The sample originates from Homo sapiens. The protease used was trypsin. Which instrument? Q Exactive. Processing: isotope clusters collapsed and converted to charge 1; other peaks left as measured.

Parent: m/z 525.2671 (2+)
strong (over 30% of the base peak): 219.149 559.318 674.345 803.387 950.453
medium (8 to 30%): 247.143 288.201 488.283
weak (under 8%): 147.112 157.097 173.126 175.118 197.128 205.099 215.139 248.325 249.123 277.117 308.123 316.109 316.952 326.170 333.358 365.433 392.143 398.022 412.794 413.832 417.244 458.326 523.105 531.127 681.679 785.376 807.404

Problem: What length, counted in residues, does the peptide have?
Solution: The peptide is 9 residues long.

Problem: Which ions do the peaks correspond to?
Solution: [(175.118, "y1 +R"), (288.201, "y2 +I"), (417.244, "y3 +E"), (488.283, "y4 +A"), (559.318, "y5 +A"), (674.345, "y6 +D"), (803.387, "y7 +E"), (950.453, "y8 +F"), (247.143, "b2 +VF"), (785.376, "y7-H2O"), (219.149, "a2"), (249.123, "FE-CO internal"), (277.117, "FE internal"), (392.143, "FED internal")]

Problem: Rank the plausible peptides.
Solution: VFEDAAEIR
Reliability: 99%
Not ruled out: -

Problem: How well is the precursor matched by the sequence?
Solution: The m/z should be 525.2667 in theory, so the error is +0.7 ppm.

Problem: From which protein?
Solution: Nucleolin (NCL, P19338), residues 412 to 420.